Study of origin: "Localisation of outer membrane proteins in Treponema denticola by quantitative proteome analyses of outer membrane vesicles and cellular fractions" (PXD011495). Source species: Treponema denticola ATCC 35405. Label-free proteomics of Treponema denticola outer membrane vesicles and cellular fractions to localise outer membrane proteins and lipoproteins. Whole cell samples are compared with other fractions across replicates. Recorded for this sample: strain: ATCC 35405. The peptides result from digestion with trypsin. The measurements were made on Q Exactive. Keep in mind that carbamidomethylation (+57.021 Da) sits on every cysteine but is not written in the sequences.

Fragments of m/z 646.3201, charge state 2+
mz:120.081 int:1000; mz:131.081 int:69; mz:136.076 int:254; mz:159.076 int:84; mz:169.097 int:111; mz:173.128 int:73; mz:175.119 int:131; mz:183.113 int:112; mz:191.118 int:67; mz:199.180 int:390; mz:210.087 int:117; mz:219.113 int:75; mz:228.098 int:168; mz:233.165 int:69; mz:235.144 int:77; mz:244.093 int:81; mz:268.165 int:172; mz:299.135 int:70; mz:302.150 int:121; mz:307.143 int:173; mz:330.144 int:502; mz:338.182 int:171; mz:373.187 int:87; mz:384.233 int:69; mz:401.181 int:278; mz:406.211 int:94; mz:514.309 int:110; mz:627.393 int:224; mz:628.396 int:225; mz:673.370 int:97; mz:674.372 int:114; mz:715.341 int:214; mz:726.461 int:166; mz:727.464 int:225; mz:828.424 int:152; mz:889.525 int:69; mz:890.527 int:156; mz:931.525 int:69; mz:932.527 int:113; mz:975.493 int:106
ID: ASSAFIFTEYR
Estimated confidence: 99%
PTMs: none | Error: +0.9 ppm | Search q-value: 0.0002 | From protein: Large ribosomal subunit protein uL10 (rplJ, Q73JJ5) | Observed mass: 1290.626 Da | Residues whose order the peaks leave open: A1-S2, S3-A4, F7-E9
Labelled peaks: immonium F (120.081); a2 (131.081); immonium Y (136.076); b2 (159.076); y1 (175.119); b3-H2O (228.098); b4-H2O (299.135); y2 (338.182); y5 (715.341); y6 (828.424); y7 (975.493)